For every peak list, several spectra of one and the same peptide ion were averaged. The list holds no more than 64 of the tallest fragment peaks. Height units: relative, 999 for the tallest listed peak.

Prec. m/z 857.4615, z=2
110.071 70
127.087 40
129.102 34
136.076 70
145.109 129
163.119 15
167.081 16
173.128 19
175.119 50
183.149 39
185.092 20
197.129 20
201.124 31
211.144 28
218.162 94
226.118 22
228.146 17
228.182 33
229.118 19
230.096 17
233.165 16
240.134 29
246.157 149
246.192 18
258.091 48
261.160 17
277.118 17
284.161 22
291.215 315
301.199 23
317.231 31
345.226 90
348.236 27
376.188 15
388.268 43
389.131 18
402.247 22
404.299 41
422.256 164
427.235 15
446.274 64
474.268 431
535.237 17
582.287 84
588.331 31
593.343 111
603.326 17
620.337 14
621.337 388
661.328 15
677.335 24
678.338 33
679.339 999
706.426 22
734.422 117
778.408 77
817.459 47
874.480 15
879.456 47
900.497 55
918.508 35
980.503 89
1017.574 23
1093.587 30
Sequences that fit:
  (+144.10)-TVEFITTVPC(+57.02)MK(+144.10), 0.99
PTMs: an iTRAQ 4-plex tag on the N-terminus, carbamidomethylation on C10 and an iTRAQ 4-plex tag on K12
Molecular formula: C71[13C]6H128N16[15N]2O21S2
Calculated monoisotopic mass: 1712.9085 Da
Share of listed intensity explained: 81%
Bond coverage: 11 of 11
Protein: DNA/RNA-binding protein ALBA2 (ALBA2, Q8IDN4)
Position in protein: 124-135
Organism: Plasmodium falciparum
Assignments:
110.071 70 ?
127.087 40 ?
129.102 34 ?
136.076 70 ?
145.109 129 whole tag
163.119 15 ?
167.081 16 ?
173.128 19 int. TV-CO
175.119 50 ?
183.149 39 ?
185.092 20 ?
197.129 20 int. VP
201.124 31 int. TV
211.144 28 ?
218.162 94 a1
226.118 22 ?
228.146 17 ?
228.182 33 ?
229.118 19 int. VE
230.096 17 int. PC(+57.02)-CO
233.165 16 int. FI-CO
240.134 29 ?
246.157 149 b1
246.192 18 ?
258.091 48 int. PC(+57.02)
261.160 17 int. FI
277.118 17 int. EF
284.161 22 ?
291.215 315 y1
301.199 23 ?
317.231 31 a2
345.226 90 b2
348.236 27 ?
376.188 15 int. VEF
388.268 43 ?
389.131 18 int. PC(+57.02)M
402.247 22 ?
404.299 41 ?
422.256 164 y2
427.235 15 ?
446.274 64 a3
474.268 431 b3
535.237 17 ?
582.287 84 y3
588.331 31 ?
593.343 111 a4
603.326 17 b4-H2O
620.337 14 ?
621.337 388 b4
661.328 15 y4-H2O
677.335 24 ?
678.338 33 ?
679.339 999 y4
706.426 22 a5
734.422 117 b5
778.408 77 y5
817.459 47 b6-H2O
874.480 15 ?
879.456 47 y6
900.497 55 ?
918.508 35 b7-H2O
980.503 89 y7
1017.574 23 b8-H2O
1093.587 30 y8

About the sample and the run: Sample origin: Plasmodium falciparum. Fragmentation | HCD.